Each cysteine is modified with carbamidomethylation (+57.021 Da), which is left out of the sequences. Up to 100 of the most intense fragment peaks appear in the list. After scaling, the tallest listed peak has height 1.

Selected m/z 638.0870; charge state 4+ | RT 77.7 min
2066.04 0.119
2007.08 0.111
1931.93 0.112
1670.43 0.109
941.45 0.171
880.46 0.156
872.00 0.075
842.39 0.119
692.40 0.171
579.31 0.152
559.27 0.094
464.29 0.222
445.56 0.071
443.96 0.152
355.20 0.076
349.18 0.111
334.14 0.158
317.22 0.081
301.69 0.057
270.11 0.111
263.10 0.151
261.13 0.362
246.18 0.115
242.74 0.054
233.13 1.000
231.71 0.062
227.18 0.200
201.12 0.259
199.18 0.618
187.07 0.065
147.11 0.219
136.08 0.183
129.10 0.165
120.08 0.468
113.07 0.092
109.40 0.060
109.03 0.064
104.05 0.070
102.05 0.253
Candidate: ILPYPGDISKDEVIEGMIDFAVK (confidence 90%)
Theoretical neutral mass: 2548.3135 Da
Backbone bonds with an ion: 8 of 22
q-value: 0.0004
Protein: Oxidoreductase, short chain dehydrogenase/reductase family protein (FUT82_04375, A0A0B7GW07)
Protein positions: 56-78
Measured neutral mass: 2548.319 Da
Fragment ions:
199.18,a2
120.08,Imm-F
102.05,Imm-E
464.29,y4
147.11,y1
227.18,b2
136.08,Imm-Y
692.40,y6
129.10,y1-H2O
334.14,internal DFA
880.46,y8
579.31,y5
246.18,y2
270.11,internal PGD
317.22,y3
104.05,Imm-M

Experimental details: The sample: material: cell pellet. Proteolytic enzyme: trypsin. Run on Q Exactive.